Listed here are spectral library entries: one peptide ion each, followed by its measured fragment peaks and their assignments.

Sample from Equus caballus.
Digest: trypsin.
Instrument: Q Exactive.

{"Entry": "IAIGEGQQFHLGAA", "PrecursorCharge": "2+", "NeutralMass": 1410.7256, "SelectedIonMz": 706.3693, "moz": [101.071, 102.055, 110.071, 120.081, 129.066, 129.102, 130.086, 136.075, 141.065, 143.117, 147.112, 157.133, 159.076, 161.092, 169.061, 169.133, 171.112, 175.118, 185.128, 186.087, 187.071, 187.107, 187.144, 197.128, 212.102, 215.138, 218.113, 223.155, 235.107, 242.149, 244.092, 251.149, 257.139, 263.102, 285.134, 297.119, 300.155, 314.145, 330.165, 331.196, 371.191, 379.209, 396.165, 398.218, 413.191, 468.255, 526.274, 570.277, 598.272, 615.325, 683.365, 711.358, 756.340, 766.324, 784.335, 840.407, 869.421, 879.410, 880.398, 897.418, 928.460, 954.441, 1025.473, 1114.524], "int": [12, 12, 35, 26, 8, 13, 5, 14, 4, 11, 7, 89, 6, 7, 4, 7, 22, 5, 100, 8, 18, 9, 36, 7, 5, 11, 4, 11, 27, 12, 9, 21, 4, 7, 16, 7, 10, 6, 13, 5, 5, 6, 4, 8, 7, 32, 6, 5, 10, 9, 4, 7, 10, 4, 19, 5, 11, 5, 4, 20, 10, 6, 6, 20], "label": ["Imm-Q", "Imm-E", "Imm-H", "Imm-F", "", "", "", "", "", "", "", "a2", "", "y2", "", "", "", "", "b2", "", "", "", "", "", "", "", "y3", "", "", "int AIG", "int GEG", "", "", "", "", "", "int IGE", "int GQQ", "", "y4", "int AIGE", "int HLGA", "", "int FHL", "int QFH", "y5", "int QFHL", "", "", "y6", "", "", "", "", "", "", "", "", "", "", "y9", "", "", "y11"]}
Confidence in the match: very high, 99%

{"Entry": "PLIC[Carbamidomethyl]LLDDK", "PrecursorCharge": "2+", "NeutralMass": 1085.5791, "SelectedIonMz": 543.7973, "moz": [101.071, 102.055, 110.071, 114.091, 120.081, 127.086, 129.102, 130.086, 131.118, 133.043, 133.061, 136.075, 140.070, 141.102, 147.112, 159.091, 170.096, 175.118, 183.112, 183.149, 186.123, 193.097, 199.180, 201.123, 209.092, 211.144, 223.107, 226.118, 227.102, 227.175, 229.118, 237.123, 241.118, 243.134, 244.092, 244.129, 245.113, 246.126, 246.180, 249.159, 262.139, 265.118, 274.121, 283.143, 295.184, 296.196, 324.227, 371.174, 377.166, 387.205, 393.249, 469.280, 475.150, 484.258, 487.294, 488.305, 490.250, 500.288, 502.232, 603.334, 617.259, 763.363, 876.447, 989.531], "int": [3, 4, 7, 3, 28, 3, 44, 21, 5, 8, 8, 25, 3, 4, 30, 4, 8, 10, 5, 100, 3, 3, 14, 3, 3, 56, 3, 4, 3, 7, 4, 7, 5, 3, 5, 5, 4, 26, 4, 4, 39, 3, 42, 4, 3, 10, 7, 3, 22, 28, 4, 3, 3, 5, 9, 7, 17, 4, 7, 10, 3, 15, 15, 6], "label": ["", "", "", "", "", "", "y1-H2O", "y1-NH3", "", "Imm-C(cam)", "", "", "", "", "y1", "", "", "", "", "a2", "", "", "int LI-CO", "int LD-CO", "", "b2", "", "", "", "int LI", "int LD", "", "", "", "", "y2-H2O", "y2-NH3", "int IC[Carbamidomethyl]-CO", "", "", "y2", "", "int IC[Carbamidomethyl]", "", "", "", "b3", "", "y3", "int LIC[Carbamidomethyl]", "", "", "", "b4", "", "", "y4", "int LIC[Carbamidomethyl]L", "int C[Carbamidomethyl]LLD", "y5", "", "y6", "y7", "y8"]}
Confidence in the match: high, 90%